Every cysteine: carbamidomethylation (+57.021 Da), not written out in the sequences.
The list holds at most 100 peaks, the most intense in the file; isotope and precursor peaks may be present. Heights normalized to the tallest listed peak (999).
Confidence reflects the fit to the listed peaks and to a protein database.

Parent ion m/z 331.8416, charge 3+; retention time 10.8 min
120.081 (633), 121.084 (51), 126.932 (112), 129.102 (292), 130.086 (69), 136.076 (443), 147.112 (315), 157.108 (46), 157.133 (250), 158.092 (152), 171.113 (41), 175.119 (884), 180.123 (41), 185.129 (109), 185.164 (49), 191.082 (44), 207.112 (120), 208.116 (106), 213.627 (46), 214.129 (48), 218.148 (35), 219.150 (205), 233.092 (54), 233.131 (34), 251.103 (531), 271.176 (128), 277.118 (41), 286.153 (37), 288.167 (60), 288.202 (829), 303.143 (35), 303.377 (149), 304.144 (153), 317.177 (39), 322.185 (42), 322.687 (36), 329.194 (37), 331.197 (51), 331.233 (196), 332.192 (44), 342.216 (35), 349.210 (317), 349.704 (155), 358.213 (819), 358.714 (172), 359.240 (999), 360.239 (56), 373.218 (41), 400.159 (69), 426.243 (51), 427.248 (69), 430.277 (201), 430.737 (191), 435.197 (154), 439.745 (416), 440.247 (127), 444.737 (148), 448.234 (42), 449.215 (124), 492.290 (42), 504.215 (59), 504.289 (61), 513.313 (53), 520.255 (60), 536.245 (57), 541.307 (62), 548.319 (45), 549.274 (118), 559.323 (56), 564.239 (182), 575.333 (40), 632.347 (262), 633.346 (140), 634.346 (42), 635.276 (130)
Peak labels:
  175.12 y1 +R
  288.20 y2 +L
  359.24 y3 +A
  180.12 y3^2+
  430.28 y4 +A
  559.32 y5 +E
  358.21 y6^2+ +R
  439.75 y7^2+ +Y
  435.20 b3 +DYR
  564.24 b4 +E
  635.28 b5 +A
  157.11 y1-H2O
  158.09 y1-NH3
  271.18 y2-NH3
  342.22 y3-NH3
  541.31 y5-H2O
  349.21 y6-H2O^2+
  349.70 y6-NH3^2+
  430.74 y7-H2O^2+
  251.10 a2
  536.25 a4
  157.13 internal-AL-CO
  185.13 internal-AL
  449.22 internal-YRE
  136.08 Y immonium
  358.71 y6^2+ 13C
  440.25 y7^2+ 13C
First choice: DYREAALR (99%)
PTMs: none
Formula: C42H68N14O14
Explained intensity: 62%
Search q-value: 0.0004
Neutral mass: 992.503 Da
Residues the ladder does not order: none

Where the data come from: The protease used was trypsin. For these spectra the fragmentation method was HCD.